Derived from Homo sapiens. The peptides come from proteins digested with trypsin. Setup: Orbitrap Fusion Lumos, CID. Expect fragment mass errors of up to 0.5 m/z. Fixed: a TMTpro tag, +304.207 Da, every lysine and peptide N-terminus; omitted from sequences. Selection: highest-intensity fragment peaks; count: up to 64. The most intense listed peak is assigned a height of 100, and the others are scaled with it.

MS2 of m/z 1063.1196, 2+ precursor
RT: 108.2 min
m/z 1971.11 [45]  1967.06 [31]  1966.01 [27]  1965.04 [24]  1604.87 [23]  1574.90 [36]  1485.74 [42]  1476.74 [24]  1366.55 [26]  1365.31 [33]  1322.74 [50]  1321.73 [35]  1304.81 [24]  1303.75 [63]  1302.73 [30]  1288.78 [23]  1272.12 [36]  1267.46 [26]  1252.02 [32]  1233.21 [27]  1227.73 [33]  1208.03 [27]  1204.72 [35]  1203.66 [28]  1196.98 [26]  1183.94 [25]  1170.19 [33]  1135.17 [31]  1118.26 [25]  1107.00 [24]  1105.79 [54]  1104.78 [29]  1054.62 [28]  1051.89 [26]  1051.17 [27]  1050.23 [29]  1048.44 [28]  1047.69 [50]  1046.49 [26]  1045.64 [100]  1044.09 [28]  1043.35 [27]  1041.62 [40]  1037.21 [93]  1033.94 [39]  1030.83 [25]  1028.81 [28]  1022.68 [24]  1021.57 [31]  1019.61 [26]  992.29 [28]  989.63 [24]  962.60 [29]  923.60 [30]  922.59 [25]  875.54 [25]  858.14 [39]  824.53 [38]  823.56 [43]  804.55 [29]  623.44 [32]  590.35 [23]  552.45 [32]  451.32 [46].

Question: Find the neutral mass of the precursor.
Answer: Using (m/z − 1.00728) × 2, the mass is 2124.225 Da.

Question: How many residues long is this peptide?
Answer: The peptide is 15 residues long.

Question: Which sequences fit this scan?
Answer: GVETIANDVVSLATK
Probability: 0.99
Alternatives: none close

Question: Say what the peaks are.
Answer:
| m/z | ion |
|---|---|
| 451.32 | y1 +K |
| 552.45 | y2 +T |
| 623.44 | y3 +A |
| 823.56 | y5 +SL |
| 922.59 | y6 +V |
| 1021.57 | y7 +V |
| 1321.73 | y10 +AND |
| 590.35 | b3 +GVE |
| 804.55 | b5 +TI |
| 875.54 | b6 +A |
| 989.63 | b7 +N |
| 1203.66 | b9 +DV |
| 1302.73 | b10 +V |
| 1022.68 | y7 M+1 |